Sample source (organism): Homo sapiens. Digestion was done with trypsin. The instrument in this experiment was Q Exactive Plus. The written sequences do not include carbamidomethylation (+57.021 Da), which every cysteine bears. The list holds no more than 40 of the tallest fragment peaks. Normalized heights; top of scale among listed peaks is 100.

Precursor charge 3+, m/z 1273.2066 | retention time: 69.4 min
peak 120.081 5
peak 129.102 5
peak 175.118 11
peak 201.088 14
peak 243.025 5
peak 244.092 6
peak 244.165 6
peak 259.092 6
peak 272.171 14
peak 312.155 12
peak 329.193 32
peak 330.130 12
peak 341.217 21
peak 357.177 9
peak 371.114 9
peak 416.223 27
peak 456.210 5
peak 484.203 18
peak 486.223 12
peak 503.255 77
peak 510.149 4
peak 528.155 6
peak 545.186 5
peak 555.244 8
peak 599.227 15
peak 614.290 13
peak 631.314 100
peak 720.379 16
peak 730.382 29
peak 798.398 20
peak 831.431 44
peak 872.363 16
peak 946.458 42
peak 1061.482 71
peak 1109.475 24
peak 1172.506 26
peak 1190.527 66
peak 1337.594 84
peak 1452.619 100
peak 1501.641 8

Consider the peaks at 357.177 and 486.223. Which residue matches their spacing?
The residue mass of glutamate (E) is 129.043, which matches the gap of 129.046.

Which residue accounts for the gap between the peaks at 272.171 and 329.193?
Here the gap is 57.022, a match for glycine (G) with its residue mass of 57.021.

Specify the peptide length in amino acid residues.
35 residues long.

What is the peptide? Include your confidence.
1) LDQEGDDVQTAAEEVLADGDT(ph)LDFEDDTVQSSGPR (95%)
2) LDQEGDDVQT(ph)AAEEVLADGDTLDFEDDTVQSSGPR (5%)
Localization is not certain.

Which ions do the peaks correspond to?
[(120.081, "immonium F"), (175.118, "y(1)"), (201.088, "int(AE)"), (244.092, "int(DQ)"), (259.092, "int(EE)"), (272.171, "y(2)"), (329.193, "y(3)"), (330.130, "int(DDV)"), (357.177, "b(3)"), (416.223, "y(4)"), (486.223, "b(4)"), (503.255, "y(5)"), (614.290, "y(6)-NH3"), (631.314, "y(6)"), (730.382, "y(7)"), (831.431, "y(8)"), (872.363, "b(8)"), (946.458, "y(9)"), (1061.482, "y(10)"), (1172.506, "b(11)"), (1190.527, "y(11)"), (1337.594, "y(12)"), (1452.619, "y(13)"), (1501.641, "b(14)")]

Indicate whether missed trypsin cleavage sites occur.
None present.

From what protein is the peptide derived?
Leucine-rich repeat flightless-interacting protein 1 (LRRFIP1, Q32MZ4), residues 656 to 690.

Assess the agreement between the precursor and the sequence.
Calc. m/z 1273.2076, error -0.8 ppm.